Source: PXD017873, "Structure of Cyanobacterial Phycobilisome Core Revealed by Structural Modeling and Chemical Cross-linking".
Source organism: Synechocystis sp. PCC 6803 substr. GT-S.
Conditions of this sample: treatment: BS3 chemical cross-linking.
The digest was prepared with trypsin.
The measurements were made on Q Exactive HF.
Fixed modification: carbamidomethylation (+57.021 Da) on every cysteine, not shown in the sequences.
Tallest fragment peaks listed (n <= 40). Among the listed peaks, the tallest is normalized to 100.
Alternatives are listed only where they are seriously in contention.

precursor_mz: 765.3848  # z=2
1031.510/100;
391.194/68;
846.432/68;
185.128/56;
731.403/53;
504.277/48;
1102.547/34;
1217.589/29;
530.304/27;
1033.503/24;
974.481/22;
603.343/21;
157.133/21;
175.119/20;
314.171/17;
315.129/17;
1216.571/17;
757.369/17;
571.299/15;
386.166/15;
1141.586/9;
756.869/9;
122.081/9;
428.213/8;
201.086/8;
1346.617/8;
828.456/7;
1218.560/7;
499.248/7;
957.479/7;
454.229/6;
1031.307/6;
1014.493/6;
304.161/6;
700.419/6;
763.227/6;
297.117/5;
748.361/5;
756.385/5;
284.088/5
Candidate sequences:
1) IAENAGQN[Deamidated]GAVISER - very high, 99%
Modified residues: deamidation on N8; Theoretical neutral mass: 1528.7481 Da; Mass error: +4.5 ppm; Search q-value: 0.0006; Neutral mass: 1528.755 Da
Peak assignments: [(175.12, "y1"), (304.16, "y2"), (391.19, "y3"), (504.28, "y4"), (603.34, "y5"), (731.40, "y7"), (846.43, "y8"), (974.48, "y9"), (1031.51, "y10"), (1102.55, "y11"), (185.13, "b2"), (314.17, "b3"), (428.21, "b4"), (499.25, "b5"), (1014.49, "y10-NH3"), (157.13, "a2"), (756.87, "precursor-NH3^2+"), (201.09, "int AE"), (297.12, "int AEN-H2O"), (315.13, "int AEN"), (386.17, "int AENA"), (757.37, "precursor-NH3^2+ isotope")]